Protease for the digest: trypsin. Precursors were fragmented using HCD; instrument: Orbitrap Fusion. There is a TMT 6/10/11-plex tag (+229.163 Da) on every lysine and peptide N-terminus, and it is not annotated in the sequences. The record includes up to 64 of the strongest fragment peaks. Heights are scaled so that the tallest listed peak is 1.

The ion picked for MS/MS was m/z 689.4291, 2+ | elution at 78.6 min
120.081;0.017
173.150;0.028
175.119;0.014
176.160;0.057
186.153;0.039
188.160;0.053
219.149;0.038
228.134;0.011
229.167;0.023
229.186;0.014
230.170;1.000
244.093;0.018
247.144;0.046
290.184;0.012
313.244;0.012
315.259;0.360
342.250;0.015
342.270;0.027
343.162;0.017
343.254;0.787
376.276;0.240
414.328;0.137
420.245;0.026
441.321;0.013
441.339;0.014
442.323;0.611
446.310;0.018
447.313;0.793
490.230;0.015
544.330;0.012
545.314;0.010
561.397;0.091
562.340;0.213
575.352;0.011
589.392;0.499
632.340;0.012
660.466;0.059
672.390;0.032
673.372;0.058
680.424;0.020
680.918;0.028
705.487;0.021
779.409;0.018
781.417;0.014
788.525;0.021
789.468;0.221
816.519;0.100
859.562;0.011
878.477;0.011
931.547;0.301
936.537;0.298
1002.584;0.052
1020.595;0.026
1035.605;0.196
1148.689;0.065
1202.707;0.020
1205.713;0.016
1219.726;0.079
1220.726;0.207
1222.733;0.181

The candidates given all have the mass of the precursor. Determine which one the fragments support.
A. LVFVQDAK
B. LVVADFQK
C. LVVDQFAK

The answer is A. Matched fragment ions of the b and y series: 12 for A, 6 for B and 8 for C.

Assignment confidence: 0.99
Fragment matches: 120.081 -> imm. F | 219.149 -> int VF-28 | 228.134 -> int VQ | 230.170 -> whole tag | 244.093 -> int QD | 247.144 -> int VF | 315.259 -> a_1 | 343.162 -> int VQD | 343.254 -> b_1 | 376.276 -> y_1 | 414.328 -> a_2 | 442.323 -> b_2 | 447.313 -> y_2 | 490.230 -> int FVQD | 544.330 -> y_3-18 | 545.314 -> y_3-17 | 561.397 -> a_3 | 562.340 -> y_3 | 589.392 -> b_3 | 672.390 -> y_4-18 | 673.372 -> y_4-17 | 680.424 -> precursor-18^2 | 680.918 -> precursor-17^2 | 788.525 -> a_5 | 789.468 -> y_5 | 816.519 -> b_5 | 931.547 -> b_6 | 936.537 -> y_6 | 1002.584 -> b_7 | 1035.605 -> y_7